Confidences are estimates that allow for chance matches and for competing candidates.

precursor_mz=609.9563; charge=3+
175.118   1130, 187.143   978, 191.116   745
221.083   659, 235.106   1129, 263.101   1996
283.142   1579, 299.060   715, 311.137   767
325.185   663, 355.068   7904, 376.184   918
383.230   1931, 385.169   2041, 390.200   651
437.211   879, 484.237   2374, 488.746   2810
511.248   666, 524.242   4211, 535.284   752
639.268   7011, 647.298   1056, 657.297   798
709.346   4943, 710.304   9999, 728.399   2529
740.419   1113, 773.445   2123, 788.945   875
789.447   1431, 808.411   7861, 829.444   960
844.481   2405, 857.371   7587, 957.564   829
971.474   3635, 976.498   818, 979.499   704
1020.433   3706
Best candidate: [+57.0215]-APVPTGEVYFADSFDR (0.70)
Measured neutral mass: 1826.847 Da
Assignments:
m/z 710.304: y6
m/z 808.411: b8
m/z 857.371: y7
m/z 639.268: y5
m/z 709.346: b7
m/z 524.242: y4
m/z 1020.433: y8
m/z 971.474: b9
m/z 484.237: internal-PTGEV
m/z 385.169: internal-PTGE
m/z 263.101: internal-FD
m/z 283.142: internal-YF-CO
m/z 175.118: y1
m/z 235.106: internal-SF
m/z 647.298: internal-PTGEVY
m/z 437.211: y3
m/z 311.137: internal-YF
m/z 325.185: b3

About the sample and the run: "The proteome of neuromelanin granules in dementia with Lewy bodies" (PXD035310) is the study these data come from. The sample material stems from Homo sapiens. For digestion, trypsin was used. For these measurements the instrument was Orbitrap Fusion Lumos and fragmentation was done by HCD.